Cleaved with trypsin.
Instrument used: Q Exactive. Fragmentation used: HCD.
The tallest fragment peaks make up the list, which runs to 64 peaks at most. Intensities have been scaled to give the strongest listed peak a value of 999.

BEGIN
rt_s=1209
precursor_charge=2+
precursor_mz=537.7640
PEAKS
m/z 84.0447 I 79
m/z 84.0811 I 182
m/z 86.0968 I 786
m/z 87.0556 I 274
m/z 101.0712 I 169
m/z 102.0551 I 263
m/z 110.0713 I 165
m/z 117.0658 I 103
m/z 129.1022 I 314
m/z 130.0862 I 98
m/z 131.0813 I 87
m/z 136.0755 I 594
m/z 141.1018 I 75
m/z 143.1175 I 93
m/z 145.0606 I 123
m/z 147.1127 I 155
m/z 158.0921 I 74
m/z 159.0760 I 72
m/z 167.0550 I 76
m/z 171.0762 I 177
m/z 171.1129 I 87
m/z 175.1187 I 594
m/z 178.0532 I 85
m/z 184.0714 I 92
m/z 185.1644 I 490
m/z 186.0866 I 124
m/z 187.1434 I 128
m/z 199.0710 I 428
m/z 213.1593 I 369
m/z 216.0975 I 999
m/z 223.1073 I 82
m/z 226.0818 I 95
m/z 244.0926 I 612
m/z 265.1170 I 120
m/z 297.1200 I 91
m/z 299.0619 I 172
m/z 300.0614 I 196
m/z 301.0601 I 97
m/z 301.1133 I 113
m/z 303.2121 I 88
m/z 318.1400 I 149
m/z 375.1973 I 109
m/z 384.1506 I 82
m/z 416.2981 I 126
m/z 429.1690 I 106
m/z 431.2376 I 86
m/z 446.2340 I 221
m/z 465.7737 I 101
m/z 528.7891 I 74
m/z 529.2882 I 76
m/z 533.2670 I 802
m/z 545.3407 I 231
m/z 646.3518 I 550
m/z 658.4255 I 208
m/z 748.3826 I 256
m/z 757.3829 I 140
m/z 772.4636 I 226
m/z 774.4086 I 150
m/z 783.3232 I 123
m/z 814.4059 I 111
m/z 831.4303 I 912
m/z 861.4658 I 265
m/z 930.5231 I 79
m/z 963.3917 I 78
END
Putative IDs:
#1 (cam)-GEGQLSAAER, 50%
#2 GE(cam)GQLSAAER, 20%
Observed mass: 1073.513 Da
Explained peaks, assuming the first:
175.1187	y1
375.1973	y3
446.2340	y4
533.2670	y5
646.3518	y6
774.4086	y7
831.4303	y8
244.0926	b2
301.1133	b3
429.1690	b4
158.0921	y1-NH3
757.3829	y7-NH3
814.4059	y8-NH3
226.0818	b2-H2O
87.0556	a1
216.0975	a2
131.0813	internal SA-CO
159.0760	internal SA
186.0866	internal GQ
84.0447	E-H2O immonium
86.0968	L/I immonium
101.0712	Q immonium
102.0551	E immonium